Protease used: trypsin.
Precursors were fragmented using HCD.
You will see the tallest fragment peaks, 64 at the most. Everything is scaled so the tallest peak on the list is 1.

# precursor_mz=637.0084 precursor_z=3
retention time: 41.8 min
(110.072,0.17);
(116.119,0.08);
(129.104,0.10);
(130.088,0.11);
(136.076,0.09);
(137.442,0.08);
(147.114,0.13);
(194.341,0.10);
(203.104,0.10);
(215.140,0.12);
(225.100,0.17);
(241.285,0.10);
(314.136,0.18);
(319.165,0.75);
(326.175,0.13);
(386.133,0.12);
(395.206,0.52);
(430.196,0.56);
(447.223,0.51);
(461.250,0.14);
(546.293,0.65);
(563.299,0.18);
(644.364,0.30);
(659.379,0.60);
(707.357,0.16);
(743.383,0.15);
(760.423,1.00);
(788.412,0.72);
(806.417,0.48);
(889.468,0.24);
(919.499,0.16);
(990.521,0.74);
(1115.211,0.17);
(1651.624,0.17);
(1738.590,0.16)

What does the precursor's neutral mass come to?
(m/z − 1.00728) × 3 = 1908.003 Da.

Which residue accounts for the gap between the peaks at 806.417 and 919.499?
The two peaks differ by 113.082; this matches leucine or isoleucine (L/I), residue mass 113.084.

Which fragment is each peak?
147.114 y(1); 319.165 y(3); 447.223 y(4); 546.293 y(5); 659.379 y(6); 760.423 y(7); 889.468 y(8); 990.521 y(9); 395.206 b(4); 563.299 b(6); 806.417 b(9); 919.499 b(10); 129.104 y(1)-H2O; 130.088 y(1)-NH3; 430.196 y(4)-NH3; 644.364 b(7)-H2O; 788.412 b(9)-H2O; 215.140 internal IT; 225.100 internal HS; 110.072 imm. H

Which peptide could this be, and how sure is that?
- LGHSPAVGSITETLVQGDK (0.99)

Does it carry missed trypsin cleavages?
None were missed.

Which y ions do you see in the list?
y1, y3, y4, y5, y6, y7, y8 and y9.

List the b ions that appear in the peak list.
b4, b6, b9 and b10.